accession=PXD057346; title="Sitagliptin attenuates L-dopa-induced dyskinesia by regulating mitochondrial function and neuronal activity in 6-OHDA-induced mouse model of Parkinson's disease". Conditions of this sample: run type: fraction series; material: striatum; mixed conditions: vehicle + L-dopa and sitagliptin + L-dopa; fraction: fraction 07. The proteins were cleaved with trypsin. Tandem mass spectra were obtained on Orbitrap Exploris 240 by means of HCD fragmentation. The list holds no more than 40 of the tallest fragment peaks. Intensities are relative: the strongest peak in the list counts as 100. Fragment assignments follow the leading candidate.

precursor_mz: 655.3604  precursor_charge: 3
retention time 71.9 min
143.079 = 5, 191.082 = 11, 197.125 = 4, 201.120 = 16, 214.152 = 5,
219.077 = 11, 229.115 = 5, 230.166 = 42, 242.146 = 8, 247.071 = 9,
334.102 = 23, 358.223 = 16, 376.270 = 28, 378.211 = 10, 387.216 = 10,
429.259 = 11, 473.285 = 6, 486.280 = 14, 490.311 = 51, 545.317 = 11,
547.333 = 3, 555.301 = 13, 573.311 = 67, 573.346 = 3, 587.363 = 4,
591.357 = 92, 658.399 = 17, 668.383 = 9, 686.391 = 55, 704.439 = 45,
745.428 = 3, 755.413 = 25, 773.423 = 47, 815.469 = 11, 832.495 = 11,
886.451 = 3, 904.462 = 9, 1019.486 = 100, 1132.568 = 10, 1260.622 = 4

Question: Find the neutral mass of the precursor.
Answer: Applying (m/z − 1.00728) × 3 yields 1963.059 Da.

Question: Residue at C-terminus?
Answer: K = lysine.

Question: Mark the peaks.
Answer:
376.270	y1 +K(+229.16)
490.311	y2 +N
591.357	y3 +T
704.439	y4 +L
832.495	y5 +Q
358.223	b1 +(+229.16)-Q
429.259	b2 +A
486.280	b3 +G
573.311	b4 +S
686.391	b5 +I
773.423	b6 +S
904.462	b7 +M
1019.486	b8 +D
1132.568	b9 +L
1260.622	b10 +Q
473.285	y2-17
573.346	y3-18
815.469	y5-17
555.301	b4-18
668.383	b5-18
755.413	b6-18
886.451	b7-18
545.317	a4
658.399	a5
745.428	a6
191.082	internal SM-28
201.120	internal SI
214.152	internal LQ-28
219.077	internal SM
229.115	internal DL
242.146	internal LQ
247.071	internal MD
334.102	internal SMD
230.166	tag ion

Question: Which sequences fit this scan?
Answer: (+229.16)-QAGSISMDLQLTNK(+229.16), probability 0.99

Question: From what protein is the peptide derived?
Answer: AP-1 complex subunit beta-1 (Ap1b1, O35643), residues 738 to 751.